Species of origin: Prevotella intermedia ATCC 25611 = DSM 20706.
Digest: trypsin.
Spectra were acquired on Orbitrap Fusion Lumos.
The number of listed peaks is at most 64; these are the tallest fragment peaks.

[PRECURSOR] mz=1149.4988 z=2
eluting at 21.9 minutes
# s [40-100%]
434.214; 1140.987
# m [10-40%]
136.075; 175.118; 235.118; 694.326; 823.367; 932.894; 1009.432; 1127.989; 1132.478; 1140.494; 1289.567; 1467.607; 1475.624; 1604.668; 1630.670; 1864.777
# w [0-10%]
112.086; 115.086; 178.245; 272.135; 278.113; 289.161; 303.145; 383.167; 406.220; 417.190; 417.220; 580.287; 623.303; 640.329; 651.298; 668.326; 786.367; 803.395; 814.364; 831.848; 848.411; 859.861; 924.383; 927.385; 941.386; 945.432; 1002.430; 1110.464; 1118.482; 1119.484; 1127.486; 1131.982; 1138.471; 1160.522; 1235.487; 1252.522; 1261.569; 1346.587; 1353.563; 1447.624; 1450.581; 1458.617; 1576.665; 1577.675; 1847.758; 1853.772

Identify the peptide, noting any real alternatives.
GGYRPHYNTNEGEEGGYQNR
P(correct): 99%

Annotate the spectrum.
precursor-NH3++ (1140.987), b4 (434.214), y6 (694.326), y9 (1009.432), y16 (1864.777), precursor-H2O++ (1140.494), y1 (175.118), y16++ (932.894), y7 (823.367), y13 (1467.607), b14 (1604.668), b11 (1289.567), b13 (1475.624), Y immonium (136.075), y14 (1630.670), int(PH) (235.118), b6 (668.326), a4 (406.220), a11 (1261.569), y12 (1353.563), R-NH3 immonium (112.086), a14 isotope (1577.675), y16-NH3++ (924.383), y10 (1138.471), b6-NH3 (651.298), y2 (289.161), b16++ (859.861), y2-NH3 (272.135), b3 (278.113), y11-NH3 (1235.487), b8 (945.432), y16-NH3 (1847.758), y11 (1252.522), a14 (1576.665), b12 (1346.587), y13-NH3 (1450.581), b10 (1160.522), a13 (1447.624), y3 (417.220), b4-NH3 (417.190), y17-NH3++ (1002.430), b7-NH3 (814.364), a6 (640.329), b17++ (941.386), y4 (580.287)

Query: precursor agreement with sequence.
The m/z calculates to 1149.4996, so the error is -0.7 ppm.

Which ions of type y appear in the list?
y1, y2, y3, y4, y6, y7, y9, y10, y11, y12, y13, y14 and y16.

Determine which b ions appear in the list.
b3, b4, b6, b8, b10, b11, b12, b13, b14, b16 and b17.